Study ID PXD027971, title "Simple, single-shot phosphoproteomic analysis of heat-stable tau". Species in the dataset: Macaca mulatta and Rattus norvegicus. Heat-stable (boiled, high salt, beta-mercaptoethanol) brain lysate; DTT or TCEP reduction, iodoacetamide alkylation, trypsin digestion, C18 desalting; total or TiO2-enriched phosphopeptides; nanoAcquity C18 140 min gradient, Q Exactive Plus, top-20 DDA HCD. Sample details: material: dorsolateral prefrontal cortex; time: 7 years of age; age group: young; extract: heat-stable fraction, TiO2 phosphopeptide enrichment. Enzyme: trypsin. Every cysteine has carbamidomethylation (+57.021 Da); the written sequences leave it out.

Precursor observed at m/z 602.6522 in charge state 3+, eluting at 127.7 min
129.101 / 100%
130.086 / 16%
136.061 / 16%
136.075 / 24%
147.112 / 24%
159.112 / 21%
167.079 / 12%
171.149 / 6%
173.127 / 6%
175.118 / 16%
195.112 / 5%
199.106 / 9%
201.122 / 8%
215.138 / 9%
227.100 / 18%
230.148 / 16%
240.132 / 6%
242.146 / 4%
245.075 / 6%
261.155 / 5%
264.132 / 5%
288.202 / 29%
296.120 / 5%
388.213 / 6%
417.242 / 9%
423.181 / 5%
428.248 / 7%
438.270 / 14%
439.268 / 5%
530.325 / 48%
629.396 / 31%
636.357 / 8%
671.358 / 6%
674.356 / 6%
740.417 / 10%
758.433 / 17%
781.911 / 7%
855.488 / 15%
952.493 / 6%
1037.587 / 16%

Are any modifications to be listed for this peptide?
Modified: yes (phosphorylation on S8).

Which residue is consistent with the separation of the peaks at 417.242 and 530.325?
Taking the difference yields 113.083, in agreement with leucine or isoleucine (L/I), residue mass 113.084.

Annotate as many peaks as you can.
175.118,y1
230.148,b2
288.202,y2
417.242,y3
428.248,y7 2+
530.325,y4
629.396,y5
758.433,y6
855.488,y7
1037.587,y9-H3PO4

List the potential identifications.
TKLEQALS[Phospho]PEVLELR 99%

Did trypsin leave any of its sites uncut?
Missed cleavages: 1; C-terminal to K2.

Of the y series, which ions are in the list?
y1, y2, y3, y4, y5, y6 and y7.

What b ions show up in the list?
b2.